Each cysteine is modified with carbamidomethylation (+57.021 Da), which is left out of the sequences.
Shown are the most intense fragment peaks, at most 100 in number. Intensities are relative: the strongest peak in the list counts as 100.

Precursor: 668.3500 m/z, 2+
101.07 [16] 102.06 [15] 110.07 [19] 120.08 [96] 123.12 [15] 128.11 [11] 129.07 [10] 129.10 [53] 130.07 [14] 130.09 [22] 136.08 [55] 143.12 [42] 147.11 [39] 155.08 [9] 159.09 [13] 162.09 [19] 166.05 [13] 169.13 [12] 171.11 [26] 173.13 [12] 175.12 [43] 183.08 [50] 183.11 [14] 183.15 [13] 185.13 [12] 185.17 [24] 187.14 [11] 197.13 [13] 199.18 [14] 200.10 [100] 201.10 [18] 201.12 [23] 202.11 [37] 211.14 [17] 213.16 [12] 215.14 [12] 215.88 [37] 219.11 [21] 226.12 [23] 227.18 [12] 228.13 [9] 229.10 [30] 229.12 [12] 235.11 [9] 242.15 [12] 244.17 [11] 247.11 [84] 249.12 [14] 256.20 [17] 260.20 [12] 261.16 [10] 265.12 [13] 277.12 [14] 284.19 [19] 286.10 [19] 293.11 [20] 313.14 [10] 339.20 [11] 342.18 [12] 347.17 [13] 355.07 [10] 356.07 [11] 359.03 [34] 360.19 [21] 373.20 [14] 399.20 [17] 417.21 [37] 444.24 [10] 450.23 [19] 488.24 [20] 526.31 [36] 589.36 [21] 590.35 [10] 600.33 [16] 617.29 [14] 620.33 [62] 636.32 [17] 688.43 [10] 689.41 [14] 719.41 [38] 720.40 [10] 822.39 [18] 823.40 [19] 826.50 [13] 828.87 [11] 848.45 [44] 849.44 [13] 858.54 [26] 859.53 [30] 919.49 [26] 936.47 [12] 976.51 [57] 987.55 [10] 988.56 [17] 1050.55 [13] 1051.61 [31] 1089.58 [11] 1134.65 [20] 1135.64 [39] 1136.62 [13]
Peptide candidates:
1. [Acetyl]-FGLGAEVGISTSR (80%)
2. something unlisted (20%)
Peaks accounted for: 175.12 y1, 450.23 y4, 620.33 y6, 719.41 y7, 848.45 y8, 919.49 y9, 976.51 y10, 1089.58 y11, 247.11 b2, 360.19 b3, 417.21 b4, 488.24 b5, 617.29 b6, 229.10 b2-18, 342.18 b3-18, 399.20 b4-18, 162.09 a1, 219.11 a2, 228.13 GLG internal, 242.15 LGA internal, 102.06 imm E, 120.08 imm F

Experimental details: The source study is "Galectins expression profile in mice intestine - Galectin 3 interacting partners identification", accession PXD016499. The sample was sourced from Mus musculus. Conditions of this sample: strain: C57BL/6; material: jejunum enterocytes. Proteins were cut into peptides with trypsin. Spectra were acquired by HCD fragmentation.